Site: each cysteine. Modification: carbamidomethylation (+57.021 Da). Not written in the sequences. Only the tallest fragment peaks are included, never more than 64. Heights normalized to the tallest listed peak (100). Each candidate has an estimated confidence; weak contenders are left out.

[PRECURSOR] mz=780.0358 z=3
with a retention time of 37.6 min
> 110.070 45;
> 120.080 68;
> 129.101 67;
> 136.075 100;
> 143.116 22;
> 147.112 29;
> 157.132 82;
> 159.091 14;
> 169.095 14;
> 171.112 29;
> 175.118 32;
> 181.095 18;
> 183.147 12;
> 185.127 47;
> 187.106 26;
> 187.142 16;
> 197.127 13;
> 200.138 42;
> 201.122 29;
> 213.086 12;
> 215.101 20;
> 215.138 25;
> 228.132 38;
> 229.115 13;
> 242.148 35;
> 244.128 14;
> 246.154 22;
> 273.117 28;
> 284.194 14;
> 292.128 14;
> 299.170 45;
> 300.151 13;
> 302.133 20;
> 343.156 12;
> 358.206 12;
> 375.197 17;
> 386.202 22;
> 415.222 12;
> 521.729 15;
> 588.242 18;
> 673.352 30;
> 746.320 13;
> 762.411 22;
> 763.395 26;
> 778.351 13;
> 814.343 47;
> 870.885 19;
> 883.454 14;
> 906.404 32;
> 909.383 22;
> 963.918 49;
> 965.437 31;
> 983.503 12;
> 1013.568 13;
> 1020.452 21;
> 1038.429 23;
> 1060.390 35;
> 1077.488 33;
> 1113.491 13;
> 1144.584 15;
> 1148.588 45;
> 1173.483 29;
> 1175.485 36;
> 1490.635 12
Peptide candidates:
1) ALNLDAIHDTVHEMCKDEAR | 0.99
Explained intensity: 37%
Cleavages seen: 14 of 19
Order not shown by the fragments: A1-L2, D9-V11, C15-D17
Assigned peaks:
m/z 175.118: y1 +R
m/z 246.154: y2 +A
m/z 375.197: y3 +E
m/z 778.351: y6 +CKD
m/z 909.383: y7 +M
m/z 1038.429: y8 +E
m/z 1175.485: y9 +H
m/z 588.242: y9^2
m/z 1490.635: y12 +DTV
m/z 814.343: y13^2 +H
m/z 870.885: y14^2 +I
m/z 906.404: y15^2 +A
m/z 963.918: y16^2 +D
m/z 1020.452: y17^2 +L
m/z 1077.488: y18^2 +N
m/z 185.127: b2 +AL
m/z 299.170: b3 +N
m/z 157.132: a2
m/z 300.151: int. LDA
m/z 343.156: int. NLD
m/z 110.070: immonium H

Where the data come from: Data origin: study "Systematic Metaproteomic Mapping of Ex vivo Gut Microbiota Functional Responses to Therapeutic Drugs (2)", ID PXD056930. Experimental condition: organism: human gut metagenome; material: feces (ex vivo cultured gut microbiota). Peptides were generated by digestion with trypsin. Instrument = Orbitrap Exploris 480; fragmentation = HCD.